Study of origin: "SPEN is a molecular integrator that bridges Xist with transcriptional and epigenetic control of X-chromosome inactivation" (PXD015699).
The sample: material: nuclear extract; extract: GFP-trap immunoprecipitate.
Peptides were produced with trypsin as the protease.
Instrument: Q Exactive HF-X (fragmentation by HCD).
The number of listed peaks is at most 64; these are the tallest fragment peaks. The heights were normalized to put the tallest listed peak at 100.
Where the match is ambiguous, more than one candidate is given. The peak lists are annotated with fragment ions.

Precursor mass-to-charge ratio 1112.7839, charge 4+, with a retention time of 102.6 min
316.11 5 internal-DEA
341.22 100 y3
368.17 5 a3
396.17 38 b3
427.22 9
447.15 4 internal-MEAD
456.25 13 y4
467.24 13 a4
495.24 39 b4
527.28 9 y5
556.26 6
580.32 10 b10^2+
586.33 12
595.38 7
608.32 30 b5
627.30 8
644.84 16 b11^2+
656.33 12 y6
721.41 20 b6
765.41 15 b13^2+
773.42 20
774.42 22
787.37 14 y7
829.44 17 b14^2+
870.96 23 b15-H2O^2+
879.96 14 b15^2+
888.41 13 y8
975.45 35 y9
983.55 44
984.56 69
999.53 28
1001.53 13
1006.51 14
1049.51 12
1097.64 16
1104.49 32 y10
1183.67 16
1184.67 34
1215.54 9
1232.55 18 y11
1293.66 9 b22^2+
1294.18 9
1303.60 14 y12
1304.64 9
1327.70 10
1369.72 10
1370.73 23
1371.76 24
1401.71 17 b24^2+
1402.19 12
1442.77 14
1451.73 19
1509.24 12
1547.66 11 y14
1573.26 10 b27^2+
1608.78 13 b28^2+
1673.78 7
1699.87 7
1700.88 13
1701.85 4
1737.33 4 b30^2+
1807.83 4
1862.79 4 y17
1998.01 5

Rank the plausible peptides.
(-17.03)-QFHVLLSTIHELQQTLENDDKLSEVDEAQESTMEADPKP
Chance of being right: 0.99

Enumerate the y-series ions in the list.
y3, y4, y5, y6, y7, y8, y9, y10, y11, y12, y14 and y17.

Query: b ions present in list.
b3, b4, b5, b6, b10, b11, b13, b14, b15, b22, b24, b27, b28 and b30.